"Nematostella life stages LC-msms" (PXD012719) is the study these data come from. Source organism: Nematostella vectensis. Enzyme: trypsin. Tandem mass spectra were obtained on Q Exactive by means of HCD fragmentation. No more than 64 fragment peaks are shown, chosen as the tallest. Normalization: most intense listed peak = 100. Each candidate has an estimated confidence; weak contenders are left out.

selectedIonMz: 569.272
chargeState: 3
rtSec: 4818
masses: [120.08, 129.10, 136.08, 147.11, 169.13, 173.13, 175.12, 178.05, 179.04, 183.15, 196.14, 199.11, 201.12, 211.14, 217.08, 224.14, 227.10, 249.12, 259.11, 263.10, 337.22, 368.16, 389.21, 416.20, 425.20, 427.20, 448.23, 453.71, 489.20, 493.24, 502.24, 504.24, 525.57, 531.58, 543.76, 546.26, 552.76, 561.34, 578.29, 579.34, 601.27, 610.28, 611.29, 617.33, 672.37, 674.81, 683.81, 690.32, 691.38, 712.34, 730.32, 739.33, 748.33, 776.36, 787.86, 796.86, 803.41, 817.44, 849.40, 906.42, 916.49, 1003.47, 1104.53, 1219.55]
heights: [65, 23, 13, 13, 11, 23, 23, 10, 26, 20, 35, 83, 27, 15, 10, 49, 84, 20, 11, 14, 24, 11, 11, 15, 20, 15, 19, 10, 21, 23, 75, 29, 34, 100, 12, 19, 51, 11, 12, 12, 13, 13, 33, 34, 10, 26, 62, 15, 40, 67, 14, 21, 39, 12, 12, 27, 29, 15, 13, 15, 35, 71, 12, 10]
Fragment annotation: 175.12 = y1 | 448.23 = y3 | 611.29 = y4 | 712.34 = y5 | 849.40 = y6 | 425.20 = y6++ | 906.42 = y7 | 453.71 = y7++ | 1003.47 = y8 | 502.24 = y8++ | 1104.53 = y9 | 552.76 = y9++ | 1219.55 = y10 | 610.28 = y10++ | 683.81 = y11++ | 748.33 = y12++ | 796.86 = y13++ | 531.58 = y13+++ | 211.14 = b2 | 416.20 = y6-H2O++ | 493.24 = y8-H2O++ | 543.76 = y9-H2O++ | 601.27 = y10-H2O++ | 674.81 = y11-H2O++ | 739.33 = y12-H2O++ | 787.86 = y13-H2O++ | 183.15 = a2 | 199.11 = int(TP) | 217.08 = int(DT) | 227.10 = int(PE) | 263.10 = int(FD) | 489.20 = int(PEFD) | 120.08 = imm(F) | 136.08 = imm(Y)
First choice: IPEFDTPGHTYSWR, 99%
PTMs: none
Chemical formula: C79H108N20O23
Explained intensity: 64%
Bonds covered: 12 of 13
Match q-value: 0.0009
Protein match: Beta-hexosaminidase (NEMVEDRAFT_v1g237718, A7RET7)
Protein's organism: Nematostella vectensis
Neutral mass: 1704.794 Da
Order not fixed by the main ion series: S12-W13